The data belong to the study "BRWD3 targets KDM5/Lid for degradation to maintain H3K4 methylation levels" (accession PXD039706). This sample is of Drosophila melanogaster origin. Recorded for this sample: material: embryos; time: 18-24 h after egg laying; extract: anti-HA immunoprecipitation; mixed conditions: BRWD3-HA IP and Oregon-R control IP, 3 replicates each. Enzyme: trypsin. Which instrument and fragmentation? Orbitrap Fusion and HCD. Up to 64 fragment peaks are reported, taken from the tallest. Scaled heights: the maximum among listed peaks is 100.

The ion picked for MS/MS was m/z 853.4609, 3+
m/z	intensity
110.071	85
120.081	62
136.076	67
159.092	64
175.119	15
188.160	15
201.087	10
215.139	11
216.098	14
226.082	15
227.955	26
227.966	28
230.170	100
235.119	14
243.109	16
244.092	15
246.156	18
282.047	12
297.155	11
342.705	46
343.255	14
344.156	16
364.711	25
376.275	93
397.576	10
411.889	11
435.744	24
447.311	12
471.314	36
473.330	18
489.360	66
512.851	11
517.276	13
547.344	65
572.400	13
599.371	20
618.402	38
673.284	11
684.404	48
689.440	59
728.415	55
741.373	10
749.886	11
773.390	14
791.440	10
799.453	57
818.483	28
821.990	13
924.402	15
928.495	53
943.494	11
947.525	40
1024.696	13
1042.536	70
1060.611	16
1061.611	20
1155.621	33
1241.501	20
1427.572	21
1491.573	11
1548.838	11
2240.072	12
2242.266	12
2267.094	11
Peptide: [TMT6plex]-LQQEAENITNQLEEAELK[TMT6plex] (almost certain)
Modified residues: a TMT 6/10/11-plex tag on the N-terminus and a TMT 6/10/11-plex tag on K18
Elemental formula: C104[13C]8H186N26[15N]2O39
Calculated mass: 2557.3641 Da
Mass error: -1.3 ppm
Intensity explained: 45%
Bond coverage: 15 of 17
Matched peaks:
m/z 230.170: whole tag
m/z 376.275: y1
m/z 1042.536: b7
m/z 489.360: y2
m/z 689.440: y4
m/z 799.453: b5
m/z 728.415: b4
m/z 928.495: b6
m/z 947.525: y6
m/z 618.402: y3
m/z 471.314: b2
m/z 1155.621: b8
m/z 818.483: y5
m/z 1061.611: y7 M+1
m/z 599.371: b3
m/z 344.156: int TNQ
m/z 1060.611: y7
m/z 343.255: b1